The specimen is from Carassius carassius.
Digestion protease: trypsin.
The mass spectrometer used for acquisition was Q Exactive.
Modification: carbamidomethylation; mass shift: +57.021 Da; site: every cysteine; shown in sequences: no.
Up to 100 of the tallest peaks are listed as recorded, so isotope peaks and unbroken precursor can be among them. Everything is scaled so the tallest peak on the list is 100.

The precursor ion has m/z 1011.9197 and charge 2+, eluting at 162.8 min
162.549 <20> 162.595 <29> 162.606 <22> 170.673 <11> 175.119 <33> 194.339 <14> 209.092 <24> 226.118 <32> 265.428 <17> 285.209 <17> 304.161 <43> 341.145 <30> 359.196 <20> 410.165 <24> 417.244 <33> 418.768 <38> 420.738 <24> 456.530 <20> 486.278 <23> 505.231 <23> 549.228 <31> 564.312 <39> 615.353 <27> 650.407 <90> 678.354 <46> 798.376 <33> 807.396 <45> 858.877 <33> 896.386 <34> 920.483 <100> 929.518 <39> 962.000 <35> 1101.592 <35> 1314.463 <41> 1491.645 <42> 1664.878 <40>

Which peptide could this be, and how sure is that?
(pyro)-QPPQDS(ph)EEELENFIER (0.99)

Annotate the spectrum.
ion	m/z
y7	920.483
y5	678.354
y6	807.396
y2	304.161
y12-H3PO4	1491.645
y4	564.312
y3	417.244
y1	175.119
b5	549.228
int(PQD)	341.145
b2	209.092

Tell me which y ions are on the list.
y1, y2, y3, y4, y5, y6 and y7.

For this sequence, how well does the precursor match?
Calc. m/z 1011.9200, error -0.3 ppm.